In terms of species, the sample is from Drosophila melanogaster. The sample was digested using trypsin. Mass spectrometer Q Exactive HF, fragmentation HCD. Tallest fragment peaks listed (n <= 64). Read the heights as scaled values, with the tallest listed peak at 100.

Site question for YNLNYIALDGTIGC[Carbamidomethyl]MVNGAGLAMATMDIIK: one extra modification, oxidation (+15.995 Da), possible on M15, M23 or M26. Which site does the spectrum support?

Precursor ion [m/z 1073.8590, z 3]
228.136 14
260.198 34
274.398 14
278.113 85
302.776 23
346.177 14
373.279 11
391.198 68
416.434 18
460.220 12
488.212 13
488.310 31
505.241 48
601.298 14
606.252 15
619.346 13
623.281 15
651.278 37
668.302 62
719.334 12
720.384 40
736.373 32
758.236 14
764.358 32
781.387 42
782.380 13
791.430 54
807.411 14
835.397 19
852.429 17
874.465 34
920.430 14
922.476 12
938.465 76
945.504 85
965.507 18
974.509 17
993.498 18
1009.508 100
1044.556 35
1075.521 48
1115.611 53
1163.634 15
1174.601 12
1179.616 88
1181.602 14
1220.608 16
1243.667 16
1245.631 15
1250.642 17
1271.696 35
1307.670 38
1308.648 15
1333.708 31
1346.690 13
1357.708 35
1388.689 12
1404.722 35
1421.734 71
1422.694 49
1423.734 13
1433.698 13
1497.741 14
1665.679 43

The modification must be on M23, not on M26, to fit y5+ at 619.346, y6+ at 720.384 and y7+ at 791.430. When tested against y8+ at 938.465, y9+ at 1009.508 and y11+ at 1179.616, the placement at M23 holds and the placement at M15 does not. The modified site is M23, giving YNLNYIALDGTIGC[Carbamidomethyl]MVNGAGLAM[Oxidation]ATMDIIK.

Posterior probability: 99%
Fragment ions: y2+ = 260.198, y3+ = 373.279, y4+ = 488.310, y5+ = 619.346, y6+ = 720.384, y7+ = 791.430, y8+ = 938.465, y9+ = 1009.508, y11+ = 1179.616, y12+ = 1250.642, y13+ = 1307.670, y14+ = 1421.734, b2+ = 278.113, b3+ = 391.198, b4+ = 505.241, b5+ = 668.302, b6+ = 781.387, b7+ = 852.429, b8+ = 965.507, y8-CH4SO+ = 874.465, y9-CH4SO+ = 945.504, y11-CH4SO+ = 1115.611, y13-CH4SO+ = 1243.667, y14-CH4SO+ = 1357.708, b4-NH3+ = 488.212, b5-NH3+ = 651.278, b6-NH3+ = 764.358, b7-NH3+ = 835.397, b11-H2O+ = 1220.608, int. NL = 228.136